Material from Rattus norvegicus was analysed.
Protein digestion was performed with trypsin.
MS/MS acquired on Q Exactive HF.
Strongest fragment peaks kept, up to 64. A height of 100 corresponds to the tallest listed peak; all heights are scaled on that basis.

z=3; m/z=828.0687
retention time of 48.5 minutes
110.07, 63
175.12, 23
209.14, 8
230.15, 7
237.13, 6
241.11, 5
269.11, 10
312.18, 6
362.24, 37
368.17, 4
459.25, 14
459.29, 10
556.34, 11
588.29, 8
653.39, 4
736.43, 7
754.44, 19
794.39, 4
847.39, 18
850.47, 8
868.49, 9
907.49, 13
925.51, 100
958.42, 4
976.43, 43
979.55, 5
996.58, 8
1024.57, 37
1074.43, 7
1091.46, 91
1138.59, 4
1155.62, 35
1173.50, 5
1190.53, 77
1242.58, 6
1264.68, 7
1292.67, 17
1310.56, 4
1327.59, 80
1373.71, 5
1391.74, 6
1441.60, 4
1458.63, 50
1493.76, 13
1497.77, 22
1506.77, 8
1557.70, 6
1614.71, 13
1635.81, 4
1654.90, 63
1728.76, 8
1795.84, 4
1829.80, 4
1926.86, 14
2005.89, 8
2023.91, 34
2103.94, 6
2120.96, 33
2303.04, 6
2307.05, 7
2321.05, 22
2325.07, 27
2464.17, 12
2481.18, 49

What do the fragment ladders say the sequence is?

Given a precursor m/z of 828.0687 and a charge of 3+, the neutral mass equals 2481.184 Da.

The y ladder begins at 19.018 (water plus a proton) and is read from the C-terminus:
y1 175.12: +156.10 = R
y2 312.18: +137.06 = H
y3 459.25: +147.07 = F
y4 588.29: +129.04 = E
y6 847.39: +259.10 = a gap that may be C(+57.02) + V, or M + Q (this step gives no order)
y7 976.43: +129.04 = E
y8 1091.46: +115.03 = D
y9 1190.53: +99.07 = V
y10 1327.59: +137.06 = H
y11 1458.63: +131.04 = M
y12 1557.70: +99.07 = V
y13 1614.71: +57.01 = G
y14 1728.76: +114.05 = N
y15 1829.80: +101.04 = T
y16 1926.86: +97.06 = P
y18 2120.96: +194.10 = a gap that may be G + H, or P + P (this step gives no order)
Difference between MH+ and the last y ion: 361.23 = G with the terminal +304.21

b series read N-terminus first; origin at a proton (1.007):
b1 362.24: +361.23 = G with the terminal +304.21
b2 459.29: +97.05 = P
b3 556.34: +97.05 = P
b4 653.39: +97.05 = P
b5 754.44: +101.05 = T
b6 868.49: +114.05 = N
b7 925.51: +57.02 = G
b8 1024.57: +99.06 = V
b9 1155.62: +131.05 = M
b10 1292.67: +137.05 = H
b11 1391.74: +99.07 = V
b12 1506.77: +115.03 = D
b13 1635.81: +129.04 = E
b14 1795.84: +160.03 = C(+57.02)

Given the precursor mass, the b ion at 1795.84 and the y ion at 588.29 break bonds that are 99.07 apart: V

The matched peptide is (+304.21)-GPPPTNGVMHVDEC(+57.02)VEFHR, calculated mass 2481.185 Da.

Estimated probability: 99%
Explained peaks: {"b7": 925.51, "y8": 1091.46, "y10": 1327.59, "y9": 1190.53, "immonium H": 110.07, "y11": 1458.63, "y7": 976.43, "b1": 362.24, "b8": 1024.57, "b9": 1155.62, "y18": 2120.96, "y1": 175.12, "b5": 754.44, "y6": 847.39, "b10": 1292.67, "y3": 459.25, "y16": 1926.86, "y13": 1614.71, "b7-H2O": 907.49, "b3": 556.34, "b2": 459.29, "int(MH)": 269.11, "b6": 868.49, "a8": 996.58, "y14": 1728.76, "int(HV-CO)": 209.14, "b12": 1506.77, "b6-H2O": 850.47, "y17-H2O": 2005.89, "y4": 588.29, "b5-H2O": 736.43, "y8-NH3": 1074.43, "a10": 1264.68, "y18-NH3": 2103.94, "int(HV)": 237.13, "y2": 312.18, "b11": 1391.74, "y12": 1557.70, "int(MH-CO)": 241.11, "y9-NH3": 1173.50, "y7-H2O": 958.42, "y15": 1829.80, "int(VMH)": 368.17, "b13": 1635.81, "y10-NH3": 1310.56, "b9-NH3": 1138.59, "b4": 653.39, "y11-NH3": 1441.60, "b14": 1795.84}